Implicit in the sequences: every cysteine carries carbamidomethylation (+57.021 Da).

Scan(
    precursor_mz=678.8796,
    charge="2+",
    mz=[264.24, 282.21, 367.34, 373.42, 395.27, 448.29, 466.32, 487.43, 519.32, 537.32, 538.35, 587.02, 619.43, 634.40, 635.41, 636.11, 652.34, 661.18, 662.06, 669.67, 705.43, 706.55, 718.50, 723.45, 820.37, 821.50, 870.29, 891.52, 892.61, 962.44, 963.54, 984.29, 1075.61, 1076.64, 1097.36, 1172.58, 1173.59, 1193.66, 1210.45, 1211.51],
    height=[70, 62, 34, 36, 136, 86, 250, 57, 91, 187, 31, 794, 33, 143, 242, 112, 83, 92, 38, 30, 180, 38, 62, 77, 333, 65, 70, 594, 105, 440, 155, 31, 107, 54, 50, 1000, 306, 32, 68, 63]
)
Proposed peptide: SPPLAADAFNLLK (confidence 0.99)
Modifications: none
Chemical formula: C63H101N15O18
Calculated mass: 1355.7449 Da
Error: -0.2 ppm
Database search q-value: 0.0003
Annotated peaks: y3 at 373.42; y4 at 487.43; y5 at 634.40; y6 at 705.43; y7 at 820.37; y8 at 891.52; y9 at 962.44; y10 at 1075.61; y11 at 1172.58; y11^2+ at 587.02; y12^2+ at 635.41; b3 at 282.21; b4 at 395.27; b5 at 466.32; b6 at 537.32; b7 at 652.34; b8 at 723.45; b9 at 870.29; b3-18 at 264.24; b5-18 at 448.29; b6-18 at 519.32; b12-17 at 1193.66; a4 at 367.34; y6 isotope at 706.55; y7 isotope at 821.50; y8 isotope at 892.61; y9 isotope at 963.54; y10 isotope at 1076.64; y11 isotope at 1173.59

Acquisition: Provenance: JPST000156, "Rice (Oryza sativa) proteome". The sample derives from Oryza sativa. Conditions of this sample: material: undifferentiated cultured cells; extract: tryptic digest. The proteins had been digested by trypsin. The instrument used was LTQ Orbitrap. Expect fragment mass errors of up to 0.5 m/z.